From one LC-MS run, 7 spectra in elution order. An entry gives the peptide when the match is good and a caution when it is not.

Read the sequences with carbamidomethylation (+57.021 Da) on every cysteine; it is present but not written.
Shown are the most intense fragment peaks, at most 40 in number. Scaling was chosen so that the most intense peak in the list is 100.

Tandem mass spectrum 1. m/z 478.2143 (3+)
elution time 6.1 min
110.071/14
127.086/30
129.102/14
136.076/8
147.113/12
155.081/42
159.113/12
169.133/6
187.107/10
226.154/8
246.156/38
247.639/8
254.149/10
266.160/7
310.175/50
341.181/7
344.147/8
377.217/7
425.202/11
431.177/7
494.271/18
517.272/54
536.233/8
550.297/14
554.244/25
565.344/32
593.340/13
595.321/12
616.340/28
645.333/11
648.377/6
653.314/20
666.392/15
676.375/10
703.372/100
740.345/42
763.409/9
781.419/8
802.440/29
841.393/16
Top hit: no reliable match

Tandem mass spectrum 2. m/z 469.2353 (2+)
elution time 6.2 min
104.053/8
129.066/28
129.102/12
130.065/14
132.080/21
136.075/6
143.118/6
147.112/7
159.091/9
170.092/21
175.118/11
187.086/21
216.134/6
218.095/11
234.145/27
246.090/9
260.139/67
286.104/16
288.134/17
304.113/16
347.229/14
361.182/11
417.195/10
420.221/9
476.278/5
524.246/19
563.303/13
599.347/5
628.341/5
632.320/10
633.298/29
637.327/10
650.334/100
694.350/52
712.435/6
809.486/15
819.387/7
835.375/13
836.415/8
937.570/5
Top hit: no peptide assigned

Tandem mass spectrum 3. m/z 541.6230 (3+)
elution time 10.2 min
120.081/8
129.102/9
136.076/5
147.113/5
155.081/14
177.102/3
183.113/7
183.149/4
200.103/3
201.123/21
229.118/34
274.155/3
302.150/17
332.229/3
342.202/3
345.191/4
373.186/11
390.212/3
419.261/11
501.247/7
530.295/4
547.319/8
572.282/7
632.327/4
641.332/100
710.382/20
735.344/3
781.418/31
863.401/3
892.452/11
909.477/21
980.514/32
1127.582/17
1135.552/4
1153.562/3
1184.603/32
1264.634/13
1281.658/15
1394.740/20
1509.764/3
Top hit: none found

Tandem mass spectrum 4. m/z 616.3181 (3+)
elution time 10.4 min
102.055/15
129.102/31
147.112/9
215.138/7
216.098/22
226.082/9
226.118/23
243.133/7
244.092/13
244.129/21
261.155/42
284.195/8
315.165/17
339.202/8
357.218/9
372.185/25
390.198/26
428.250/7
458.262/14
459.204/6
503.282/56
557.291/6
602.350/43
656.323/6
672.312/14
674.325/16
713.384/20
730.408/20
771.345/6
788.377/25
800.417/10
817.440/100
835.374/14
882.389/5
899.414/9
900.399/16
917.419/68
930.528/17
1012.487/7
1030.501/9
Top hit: unknown

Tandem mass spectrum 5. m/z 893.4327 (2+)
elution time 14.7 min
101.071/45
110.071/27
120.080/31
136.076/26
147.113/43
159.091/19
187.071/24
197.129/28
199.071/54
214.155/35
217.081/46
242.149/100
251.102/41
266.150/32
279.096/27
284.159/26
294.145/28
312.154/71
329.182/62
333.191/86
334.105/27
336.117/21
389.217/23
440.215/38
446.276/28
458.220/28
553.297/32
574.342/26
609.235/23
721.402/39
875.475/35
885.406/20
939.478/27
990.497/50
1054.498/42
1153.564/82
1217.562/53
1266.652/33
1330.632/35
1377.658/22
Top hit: unassigned

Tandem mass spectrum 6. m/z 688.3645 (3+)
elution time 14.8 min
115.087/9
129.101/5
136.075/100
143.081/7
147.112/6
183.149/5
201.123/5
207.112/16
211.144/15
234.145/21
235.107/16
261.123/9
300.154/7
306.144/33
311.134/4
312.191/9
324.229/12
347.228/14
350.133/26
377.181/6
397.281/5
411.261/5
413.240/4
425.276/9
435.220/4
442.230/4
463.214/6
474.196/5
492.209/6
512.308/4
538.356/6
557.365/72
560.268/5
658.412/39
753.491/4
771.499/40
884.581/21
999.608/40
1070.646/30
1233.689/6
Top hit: unassigned

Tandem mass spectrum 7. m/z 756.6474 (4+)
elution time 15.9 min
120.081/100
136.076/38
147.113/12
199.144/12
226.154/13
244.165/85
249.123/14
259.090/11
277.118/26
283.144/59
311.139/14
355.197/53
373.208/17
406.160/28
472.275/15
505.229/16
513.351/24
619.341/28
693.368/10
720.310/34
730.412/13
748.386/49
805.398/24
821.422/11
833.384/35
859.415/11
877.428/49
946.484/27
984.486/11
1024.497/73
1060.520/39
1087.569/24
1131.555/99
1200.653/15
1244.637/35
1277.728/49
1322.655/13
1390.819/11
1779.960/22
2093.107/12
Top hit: unknown

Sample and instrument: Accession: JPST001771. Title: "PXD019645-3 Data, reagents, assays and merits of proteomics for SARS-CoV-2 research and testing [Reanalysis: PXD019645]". Experimental condition: material: cells. Cleavage enzyme: trypsin. What were the spectra measured on? Orbitrap Fusion Lumos.